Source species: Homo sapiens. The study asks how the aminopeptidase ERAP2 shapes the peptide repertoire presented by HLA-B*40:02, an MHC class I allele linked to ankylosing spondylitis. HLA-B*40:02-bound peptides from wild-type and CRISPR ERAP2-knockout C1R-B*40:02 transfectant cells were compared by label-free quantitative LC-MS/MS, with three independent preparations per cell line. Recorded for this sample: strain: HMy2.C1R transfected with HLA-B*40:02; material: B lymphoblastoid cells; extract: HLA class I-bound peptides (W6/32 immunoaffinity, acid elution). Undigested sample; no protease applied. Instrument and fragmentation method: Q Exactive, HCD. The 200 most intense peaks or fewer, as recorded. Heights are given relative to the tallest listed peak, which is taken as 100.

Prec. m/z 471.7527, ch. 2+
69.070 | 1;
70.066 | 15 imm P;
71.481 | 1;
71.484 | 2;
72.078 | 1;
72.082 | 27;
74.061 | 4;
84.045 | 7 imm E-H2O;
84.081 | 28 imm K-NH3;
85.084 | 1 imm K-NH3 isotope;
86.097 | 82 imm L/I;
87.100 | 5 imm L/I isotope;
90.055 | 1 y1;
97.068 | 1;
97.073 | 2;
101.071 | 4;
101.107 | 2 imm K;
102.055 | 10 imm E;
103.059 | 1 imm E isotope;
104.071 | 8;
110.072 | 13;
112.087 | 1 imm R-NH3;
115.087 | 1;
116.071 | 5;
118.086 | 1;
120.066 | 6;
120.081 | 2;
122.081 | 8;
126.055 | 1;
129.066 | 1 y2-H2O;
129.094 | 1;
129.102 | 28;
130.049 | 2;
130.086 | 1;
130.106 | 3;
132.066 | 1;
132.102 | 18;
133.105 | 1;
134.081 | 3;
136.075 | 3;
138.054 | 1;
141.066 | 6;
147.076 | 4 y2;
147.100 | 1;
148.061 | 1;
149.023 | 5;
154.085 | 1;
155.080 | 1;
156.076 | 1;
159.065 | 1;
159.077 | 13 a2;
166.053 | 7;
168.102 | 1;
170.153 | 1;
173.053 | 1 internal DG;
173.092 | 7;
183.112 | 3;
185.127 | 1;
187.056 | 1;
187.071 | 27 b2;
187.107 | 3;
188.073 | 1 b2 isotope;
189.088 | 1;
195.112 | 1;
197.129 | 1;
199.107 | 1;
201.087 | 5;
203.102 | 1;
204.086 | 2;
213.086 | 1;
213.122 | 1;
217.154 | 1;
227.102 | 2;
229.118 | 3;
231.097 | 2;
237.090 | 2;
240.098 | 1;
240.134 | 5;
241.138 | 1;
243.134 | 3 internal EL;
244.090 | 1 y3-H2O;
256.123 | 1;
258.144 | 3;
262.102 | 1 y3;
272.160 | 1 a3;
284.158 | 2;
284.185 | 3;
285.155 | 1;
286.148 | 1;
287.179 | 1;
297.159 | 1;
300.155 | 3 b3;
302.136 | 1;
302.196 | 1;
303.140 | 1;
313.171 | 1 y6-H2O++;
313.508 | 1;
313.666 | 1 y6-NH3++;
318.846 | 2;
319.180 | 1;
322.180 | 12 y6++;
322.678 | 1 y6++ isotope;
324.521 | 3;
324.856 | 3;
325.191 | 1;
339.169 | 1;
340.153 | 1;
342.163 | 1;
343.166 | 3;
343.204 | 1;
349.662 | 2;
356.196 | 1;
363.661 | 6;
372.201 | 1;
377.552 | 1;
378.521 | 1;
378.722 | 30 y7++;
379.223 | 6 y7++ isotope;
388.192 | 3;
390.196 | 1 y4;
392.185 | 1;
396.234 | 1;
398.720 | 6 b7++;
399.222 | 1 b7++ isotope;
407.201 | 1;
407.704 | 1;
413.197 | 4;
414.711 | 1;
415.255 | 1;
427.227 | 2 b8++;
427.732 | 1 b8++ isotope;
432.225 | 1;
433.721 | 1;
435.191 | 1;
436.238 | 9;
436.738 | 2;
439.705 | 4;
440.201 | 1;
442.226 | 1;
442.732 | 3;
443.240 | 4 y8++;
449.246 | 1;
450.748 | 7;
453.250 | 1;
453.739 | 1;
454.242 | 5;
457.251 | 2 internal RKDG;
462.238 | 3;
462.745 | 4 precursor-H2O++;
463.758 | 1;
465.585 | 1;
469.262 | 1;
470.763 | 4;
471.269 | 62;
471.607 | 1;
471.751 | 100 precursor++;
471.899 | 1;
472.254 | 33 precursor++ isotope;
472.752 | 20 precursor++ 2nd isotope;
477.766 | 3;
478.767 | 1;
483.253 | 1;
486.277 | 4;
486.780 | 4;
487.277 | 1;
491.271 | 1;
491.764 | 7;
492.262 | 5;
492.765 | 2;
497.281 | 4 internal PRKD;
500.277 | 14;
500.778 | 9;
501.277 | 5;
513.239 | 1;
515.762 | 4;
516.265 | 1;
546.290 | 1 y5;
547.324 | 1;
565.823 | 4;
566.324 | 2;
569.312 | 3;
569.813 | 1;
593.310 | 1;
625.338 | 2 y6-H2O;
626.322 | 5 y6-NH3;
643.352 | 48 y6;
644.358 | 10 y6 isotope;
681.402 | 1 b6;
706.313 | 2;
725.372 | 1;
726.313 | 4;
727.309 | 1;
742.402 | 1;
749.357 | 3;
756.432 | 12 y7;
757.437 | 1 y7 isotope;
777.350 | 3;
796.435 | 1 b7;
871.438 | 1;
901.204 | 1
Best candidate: GELPRKDGA
Certainty: very high
Calculated mass: 941.4930 Da
Mass error: -2.3 ppm
Bonds covered: 8 of 8